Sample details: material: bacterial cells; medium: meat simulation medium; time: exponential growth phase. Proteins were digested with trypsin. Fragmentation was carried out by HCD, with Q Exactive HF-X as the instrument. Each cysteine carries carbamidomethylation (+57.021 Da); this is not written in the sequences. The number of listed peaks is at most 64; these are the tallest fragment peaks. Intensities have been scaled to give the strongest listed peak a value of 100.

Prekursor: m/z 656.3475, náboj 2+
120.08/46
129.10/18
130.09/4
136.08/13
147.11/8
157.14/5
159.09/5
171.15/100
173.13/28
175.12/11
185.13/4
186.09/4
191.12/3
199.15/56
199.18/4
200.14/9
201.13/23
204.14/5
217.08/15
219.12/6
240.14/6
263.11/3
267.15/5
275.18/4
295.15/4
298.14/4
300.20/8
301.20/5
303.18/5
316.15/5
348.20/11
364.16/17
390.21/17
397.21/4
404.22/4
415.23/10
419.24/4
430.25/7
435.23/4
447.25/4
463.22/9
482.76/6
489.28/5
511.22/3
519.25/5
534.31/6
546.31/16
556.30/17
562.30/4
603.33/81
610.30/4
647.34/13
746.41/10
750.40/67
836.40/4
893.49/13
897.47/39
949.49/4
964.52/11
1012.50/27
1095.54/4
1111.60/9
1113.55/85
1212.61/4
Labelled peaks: 175.12 [y1 +R], 390.21 [y3 +SQ], 489.28 [y4 +V], 546.31 [y5 +G], 603.33 [y6 +G], 750.40 [y7 +F], 897.47 [y8 +F], 1012.50 [y9 +D], 1113.55 [y10 +T], 1212.61 [y11 +V], 199.15 [b2 +VV], 300.20 [b3 +T], 415.23 [b4 +D], 562.30 [b5 +F], 1095.54 [y10-H2O], 397.21 [b4-H2O], 171.15 [a2], 647.34 [parent-H2O++], 173.13 [internal VT-CO], 201.13 [internal VT], 217.08 [internal TD], 263.11 [internal DF], 267.15 [internal FF-CO], 295.15 [internal FF], 298.14 [internal VTD-H2O], 316.15 [internal VTD], 364.16 [internal TDF], 463.22 [internal VTDF], 511.22 [internal TDFF], 120.08 [imm(F)]
Possible peptides:
- VVTDFFGGVSQR | confident
Formula: C59H90N16O18 | Intensity explained: 76% | Observed mass: 1310.680 Da | Residues whose order the peaks leave open: S10-Q11